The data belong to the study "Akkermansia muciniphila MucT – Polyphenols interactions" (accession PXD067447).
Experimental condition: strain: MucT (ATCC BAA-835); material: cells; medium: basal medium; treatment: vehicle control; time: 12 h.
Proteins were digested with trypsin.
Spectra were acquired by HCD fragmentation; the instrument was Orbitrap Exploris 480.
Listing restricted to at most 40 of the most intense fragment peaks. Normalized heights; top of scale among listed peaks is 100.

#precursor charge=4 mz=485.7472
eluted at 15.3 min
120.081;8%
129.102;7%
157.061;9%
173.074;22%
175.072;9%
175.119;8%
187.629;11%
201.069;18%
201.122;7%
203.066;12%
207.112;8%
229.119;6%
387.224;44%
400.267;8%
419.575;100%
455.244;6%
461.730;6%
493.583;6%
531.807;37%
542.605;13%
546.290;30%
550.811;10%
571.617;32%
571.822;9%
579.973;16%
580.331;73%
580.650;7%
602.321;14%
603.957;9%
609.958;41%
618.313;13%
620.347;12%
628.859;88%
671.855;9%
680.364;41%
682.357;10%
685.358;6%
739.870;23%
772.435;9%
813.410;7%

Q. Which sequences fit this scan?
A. SDTPTIREMHGLSDKPR
P(correct): 99%
Alternative assignments: none close

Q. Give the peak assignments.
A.
a(2) 175.072
y(1) 175.119
b(2) 203.066
y(3) 400.267
y(8)²⁺ 455.244
y(14)³⁺ 546.290
y(15)³⁺ 579.973
y(5) 602.321
y(16)³⁺ 618.313
y(7) 772.435

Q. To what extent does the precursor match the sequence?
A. Calculated m/z 485.7468 implies an error of +0.8 ppm.

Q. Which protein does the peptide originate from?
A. DNA-directed RNA polymerase subunit beta' (rpoC, B2UQY1), residues 2 to 18.

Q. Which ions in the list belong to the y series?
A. y1, y3, y5, y7, y8, y14, y15 and y16.

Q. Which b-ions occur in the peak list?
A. b2.